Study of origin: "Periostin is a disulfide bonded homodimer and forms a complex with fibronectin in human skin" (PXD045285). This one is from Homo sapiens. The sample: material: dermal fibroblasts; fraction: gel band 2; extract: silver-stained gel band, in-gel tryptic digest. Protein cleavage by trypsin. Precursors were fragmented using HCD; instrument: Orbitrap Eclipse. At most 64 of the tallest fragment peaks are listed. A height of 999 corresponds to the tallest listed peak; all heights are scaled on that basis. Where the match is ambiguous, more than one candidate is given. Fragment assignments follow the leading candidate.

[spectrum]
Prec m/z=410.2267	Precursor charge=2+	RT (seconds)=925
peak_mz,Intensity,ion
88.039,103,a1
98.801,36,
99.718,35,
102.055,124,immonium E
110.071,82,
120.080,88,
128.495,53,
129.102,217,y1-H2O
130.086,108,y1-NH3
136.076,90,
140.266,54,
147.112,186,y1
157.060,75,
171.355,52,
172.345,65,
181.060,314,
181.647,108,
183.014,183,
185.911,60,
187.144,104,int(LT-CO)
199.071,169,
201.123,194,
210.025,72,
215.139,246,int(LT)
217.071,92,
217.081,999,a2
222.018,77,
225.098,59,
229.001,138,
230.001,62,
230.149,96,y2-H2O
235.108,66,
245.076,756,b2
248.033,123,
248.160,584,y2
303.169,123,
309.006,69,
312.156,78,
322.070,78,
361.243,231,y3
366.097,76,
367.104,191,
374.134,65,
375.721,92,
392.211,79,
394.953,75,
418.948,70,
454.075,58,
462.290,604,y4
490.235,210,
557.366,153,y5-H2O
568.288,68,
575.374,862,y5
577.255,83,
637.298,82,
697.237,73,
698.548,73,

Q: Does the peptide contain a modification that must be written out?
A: No, there is none to report.

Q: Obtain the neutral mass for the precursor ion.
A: 818.439 Da, obtained as 2 × (m/z − 1.00728).

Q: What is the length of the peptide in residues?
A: Length: 7 residues.

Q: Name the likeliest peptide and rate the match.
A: DELTLTK
Est. probability: 0.99

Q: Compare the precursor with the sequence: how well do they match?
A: m/z calculated: 410.2266. Resulting error: +0.4 ppm.

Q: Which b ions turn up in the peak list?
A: b2.

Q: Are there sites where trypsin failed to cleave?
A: None present.